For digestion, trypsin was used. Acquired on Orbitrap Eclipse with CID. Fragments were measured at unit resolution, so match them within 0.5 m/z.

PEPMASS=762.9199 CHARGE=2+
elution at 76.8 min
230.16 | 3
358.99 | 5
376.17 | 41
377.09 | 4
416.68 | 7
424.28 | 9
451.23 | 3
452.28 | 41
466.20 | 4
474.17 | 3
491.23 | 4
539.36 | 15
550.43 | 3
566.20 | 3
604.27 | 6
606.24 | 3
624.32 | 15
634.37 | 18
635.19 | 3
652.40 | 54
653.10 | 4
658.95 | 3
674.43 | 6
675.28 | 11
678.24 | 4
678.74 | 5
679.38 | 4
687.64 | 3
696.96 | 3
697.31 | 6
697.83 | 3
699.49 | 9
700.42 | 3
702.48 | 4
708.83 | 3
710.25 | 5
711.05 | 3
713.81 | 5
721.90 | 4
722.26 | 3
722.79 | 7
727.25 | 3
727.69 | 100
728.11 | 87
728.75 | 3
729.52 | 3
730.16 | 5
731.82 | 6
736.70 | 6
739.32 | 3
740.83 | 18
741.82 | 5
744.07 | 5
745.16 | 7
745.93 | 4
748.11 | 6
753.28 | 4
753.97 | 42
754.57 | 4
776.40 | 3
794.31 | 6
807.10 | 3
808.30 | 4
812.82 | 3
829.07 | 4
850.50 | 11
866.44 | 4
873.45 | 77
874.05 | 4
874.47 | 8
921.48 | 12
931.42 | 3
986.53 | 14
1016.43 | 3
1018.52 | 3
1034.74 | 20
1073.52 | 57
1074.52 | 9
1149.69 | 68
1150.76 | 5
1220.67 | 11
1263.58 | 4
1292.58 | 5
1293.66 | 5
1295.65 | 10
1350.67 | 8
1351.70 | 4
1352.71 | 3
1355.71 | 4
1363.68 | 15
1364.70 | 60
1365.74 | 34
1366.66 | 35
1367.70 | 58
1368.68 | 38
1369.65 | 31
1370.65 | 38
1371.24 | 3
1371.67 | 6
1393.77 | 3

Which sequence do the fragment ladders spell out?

From precursor m/z 762.9199 and charge 2+, the neutral mass comes to 1523.825 Da.

The y-ion series, read from the C-terminus, with a start of 19.018 (water plus a proton):
y? 376.17: +357.15 = a gap, left open
y? 491.23: +115.06 = D
y? 604.27: +113.04 = L/I
y? 675.28: +71.01 = A
y? 776.40: +101.12 = T
y? 873.45: +97.05 = P
y? 986.53: +113.08 = L/I
y? 1073.52: +86.99 = S
MH+ minus the last y ion: 451.31 = F with the terminal +304.21

Start at 1.007 (a proton) and follow the b series from the N-terminus:
b1 452.28: +451.27 = F with the terminal +304.21
b2 539.36: +87.08 = S
b3 652.40: +113.04 = L/I
b5 850.50: +198.10 = possibly P + T, or V + V (order not shown)
b6 921.48: +70.98 = A
b7 1034.74: +113.26 = L/I
b8 1149.69: +114.95 = D
b10 1350.67: +200.98 = possibly N + S (order not shown)
What is left from the last b ion to MH+ less water: 156.15 = R

Reading, N- to C-terminus: (+304.21)-FSLPTALD[200.98 Da]R (unresolved stretches are given as masses). Each L may be isoleucine.

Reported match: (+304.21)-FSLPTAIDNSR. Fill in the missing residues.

NS weighs 201.075, for the gap of 200.98.
Total: 1523.827 Da calculated, 1523.825 Da from the precursor.

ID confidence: secure
Assigned peaks:
- y8, 873.45
- b8, 1149.69
- y10, 1073.52
- b3, 652.40
- prec-H2O++, 753.97
- y3, 376.17
- b1, 452.28
- b7, 1034.74
- b3-H2O, 634.37
- b2, 539.36
- a3, 624.32
- y9, 986.53
- b6, 921.48
- y6, 675.28
- b5, 850.50
- a1, 424.28
- y10 iso1, 1074.52
- b10, 1350.67
- y5, 604.27
- b8 iso1, 1150.76
- y3 iso1, 377.09
- y4, 491.23
- b10 iso1, 1351.70
- y4-NH3, 474.17
- y7, 776.40
- b3-H2O iso1, 635.19